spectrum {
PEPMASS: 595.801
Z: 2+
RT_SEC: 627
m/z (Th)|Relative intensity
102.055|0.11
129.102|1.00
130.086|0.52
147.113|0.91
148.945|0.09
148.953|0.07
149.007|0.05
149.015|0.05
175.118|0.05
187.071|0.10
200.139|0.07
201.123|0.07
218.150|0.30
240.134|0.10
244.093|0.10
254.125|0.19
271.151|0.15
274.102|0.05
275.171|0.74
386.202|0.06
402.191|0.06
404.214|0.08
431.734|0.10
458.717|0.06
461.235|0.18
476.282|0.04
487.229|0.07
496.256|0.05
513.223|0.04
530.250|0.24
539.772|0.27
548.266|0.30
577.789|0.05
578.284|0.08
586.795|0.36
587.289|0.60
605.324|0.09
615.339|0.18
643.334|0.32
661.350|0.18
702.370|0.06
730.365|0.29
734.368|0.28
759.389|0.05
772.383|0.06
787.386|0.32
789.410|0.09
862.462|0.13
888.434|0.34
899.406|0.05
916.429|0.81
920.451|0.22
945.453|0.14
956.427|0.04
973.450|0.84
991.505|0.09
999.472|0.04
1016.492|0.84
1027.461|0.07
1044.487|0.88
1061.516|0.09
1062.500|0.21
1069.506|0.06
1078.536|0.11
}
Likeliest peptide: NRMQLSGEGAK - 0.99
Elemental formula: C47H83N17O17S
Monoisotopic mass: 1189.5874 Da
Cleavages seen: 9 of 10
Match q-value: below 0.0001
Source protein: Mitochondrial 2-oxoglutarate/malate carrier protein (SLC25A11, Q02978)
Protein positions: 47-57
Measured neutral mass: 1189.587 Da
Order not shown by the fragments: N1-R2
Peak identities:
y1: 147.113
y2: 218.150
y3: 275.171
y4: 404.214
y5: 461.235
y6: 548.266
y7: 661.350
y8: 789.410
y9: 920.451
b2: 271.151
b3: 402.191
b4: 530.250
b5: 643.334
b6: 730.365
b7: 787.386
b8: 916.429
b8(2+): 458.717
b9: 973.450
b9(2+): 487.229
b10: 1044.487
y1-H2O: 129.102
y1-NH3: 130.086
y2-H2O: 200.139
y2-NH3: 201.123
y4-H2O: 386.202
y8-NH3: 772.383
b2-NH3: 254.125
b4-NH3: 513.223
b8-NH3: 899.406
b9-NH3: 956.427
b10-NH3: 1027.461
a5: 615.339
a6: 702.370
a7: 759.389
a8: 888.434
a9: 945.453
a10: 1016.492
p-H2O(2+): 586.795
p-NH3(2+): 587.289
int GE: 187.071
int GEG: 244.093
int SGE: 274.102
imm. E: 102.055

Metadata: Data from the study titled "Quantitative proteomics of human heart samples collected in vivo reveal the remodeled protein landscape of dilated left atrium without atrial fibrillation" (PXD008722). The sample was taken from Homo sapiens. Experimental condition: material: right atrium biopsy; clinical group: mitral valve regurgitation; fraction: 6. The sample was digested using trypsin. Spectra were recorded on Q Exactive using HCD fragmentation.